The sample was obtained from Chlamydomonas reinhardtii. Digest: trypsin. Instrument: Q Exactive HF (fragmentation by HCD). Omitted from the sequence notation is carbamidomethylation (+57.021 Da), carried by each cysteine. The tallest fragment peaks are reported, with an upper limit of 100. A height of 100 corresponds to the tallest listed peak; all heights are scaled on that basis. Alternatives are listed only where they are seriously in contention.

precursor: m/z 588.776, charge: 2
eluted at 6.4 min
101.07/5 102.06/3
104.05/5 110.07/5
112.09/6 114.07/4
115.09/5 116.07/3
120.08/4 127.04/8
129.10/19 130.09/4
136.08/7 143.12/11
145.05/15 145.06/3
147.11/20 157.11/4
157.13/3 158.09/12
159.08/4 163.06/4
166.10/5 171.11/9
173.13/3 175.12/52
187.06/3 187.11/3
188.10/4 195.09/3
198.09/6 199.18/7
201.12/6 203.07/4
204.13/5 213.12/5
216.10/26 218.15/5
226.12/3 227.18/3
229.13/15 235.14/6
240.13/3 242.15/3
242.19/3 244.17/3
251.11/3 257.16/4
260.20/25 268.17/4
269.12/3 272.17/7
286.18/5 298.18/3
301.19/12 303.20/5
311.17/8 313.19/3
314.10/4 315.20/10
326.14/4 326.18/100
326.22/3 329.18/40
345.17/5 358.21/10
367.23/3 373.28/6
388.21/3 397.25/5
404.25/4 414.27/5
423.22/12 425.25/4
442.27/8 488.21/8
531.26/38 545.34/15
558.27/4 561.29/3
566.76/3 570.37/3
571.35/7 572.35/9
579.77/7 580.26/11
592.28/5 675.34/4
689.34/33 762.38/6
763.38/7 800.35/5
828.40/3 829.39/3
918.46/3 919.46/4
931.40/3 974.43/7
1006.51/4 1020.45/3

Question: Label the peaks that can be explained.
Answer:
- 175.12: y1
- 592.28: y6
- 689.34: y7
- 345.17: y7^2+
- 423.22: y8^2+
- 531.26: y10^2+
- 203.07: b2
- 488.21: b4
- 800.35: b8
- 931.40: b9
- 157.11: y1-H2O
- 158.09: y1-NH3
- 229.13: y2-NH3
- 314.10: b3-H2O
- 579.77: p-H2O^2+
- 580.26: p-NH3^2+
- 198.09: int(GTG-H2O)
- 216.10: int(GTG)
- 102.06: Imm-E
- 104.05: Imm-M
- 112.09: Imm-R-NH3

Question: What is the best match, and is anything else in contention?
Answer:
  DSERPGTGMAR (confidence 0.99)

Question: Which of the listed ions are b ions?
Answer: b2, b4, b8 and b9.

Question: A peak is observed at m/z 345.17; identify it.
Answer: At m/z 345.17 the ion is y7^2+, which denotes the last 7 residues (PGTGMAR), charge 2+.